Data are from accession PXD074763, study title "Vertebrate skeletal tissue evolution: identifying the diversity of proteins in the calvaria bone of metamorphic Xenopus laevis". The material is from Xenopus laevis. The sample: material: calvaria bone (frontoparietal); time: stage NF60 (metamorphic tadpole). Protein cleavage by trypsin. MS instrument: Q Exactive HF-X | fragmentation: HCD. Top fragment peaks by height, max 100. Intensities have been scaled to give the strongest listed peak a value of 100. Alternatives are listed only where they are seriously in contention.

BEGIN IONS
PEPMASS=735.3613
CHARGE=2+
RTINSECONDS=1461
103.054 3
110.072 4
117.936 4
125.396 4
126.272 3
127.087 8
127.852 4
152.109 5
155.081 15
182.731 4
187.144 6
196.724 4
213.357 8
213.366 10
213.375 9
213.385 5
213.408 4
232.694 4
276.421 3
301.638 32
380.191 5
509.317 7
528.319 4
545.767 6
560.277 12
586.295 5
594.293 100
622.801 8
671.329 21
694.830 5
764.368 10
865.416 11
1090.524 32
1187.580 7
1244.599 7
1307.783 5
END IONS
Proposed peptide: GAPGPPGATGFP(+15.99)GASGR
Certainty: 0.35
Peak identities:
internal-PG-CO 127.09
internal-PG 155.08
b5 380.19
y12(2+) 545.77
y6 560.28
y13(2+) 594.29
y14(2+) 622.80
y15(2+) 671.33
y8 764.37
y9 865.42
y12 1090.52
y13 1187.58
y14 1244.60